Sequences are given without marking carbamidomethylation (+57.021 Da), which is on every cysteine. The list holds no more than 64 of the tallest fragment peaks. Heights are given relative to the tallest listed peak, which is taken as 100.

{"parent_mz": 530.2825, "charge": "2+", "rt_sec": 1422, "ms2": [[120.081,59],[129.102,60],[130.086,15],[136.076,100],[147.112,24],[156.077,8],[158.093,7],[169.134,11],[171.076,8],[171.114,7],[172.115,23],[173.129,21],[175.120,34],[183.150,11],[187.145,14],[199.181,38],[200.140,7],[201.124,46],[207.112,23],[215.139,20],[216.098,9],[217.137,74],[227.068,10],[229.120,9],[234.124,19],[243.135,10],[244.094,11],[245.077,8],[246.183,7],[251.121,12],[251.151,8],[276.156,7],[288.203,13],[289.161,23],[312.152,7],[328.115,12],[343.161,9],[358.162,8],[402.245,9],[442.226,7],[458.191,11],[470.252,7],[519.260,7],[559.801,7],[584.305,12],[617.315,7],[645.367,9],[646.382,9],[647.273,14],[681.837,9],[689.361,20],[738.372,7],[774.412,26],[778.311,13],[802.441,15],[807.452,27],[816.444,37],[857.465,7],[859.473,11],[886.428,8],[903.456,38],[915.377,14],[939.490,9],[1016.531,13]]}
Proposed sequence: KDEERNIR, probability 90%
Elemental formula: C42H74N16O16 | Theoretical neutral mass: 1058.5469 Da | Precursor mass error: +3.4 ppm | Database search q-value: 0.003 | Measured neutral mass: 1058.550 Da | Stretches of unproven order: K1-D2, E3-R5
Fragment matches:
| m/z | ion |
|---|---|
| 158.093 | y1-NH3 |
| 175.120 | y1 |
| 288.203 | y2 |
| 402.245 | y3 |
| 816.444 | y6 |
Probable second peptide in the scan: ILEDTLEEDKNIR, charge 3, m/z 529.95; its peaks: y5 645.367, y6 774.412, y7 903.456, y8 1016.531

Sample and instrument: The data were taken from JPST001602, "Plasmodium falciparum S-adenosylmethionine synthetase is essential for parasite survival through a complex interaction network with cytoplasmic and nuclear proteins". Sample details: organism: Plasmodium falciparum; strain: NF54; extract: streptavidin pull-down of biotinylated proteins; method: nanoLC-MS/MS Orbitrap Exploris 480 DDA positive mode. Digestion of the proteins employed trypsin. The fragments were produced by HCD.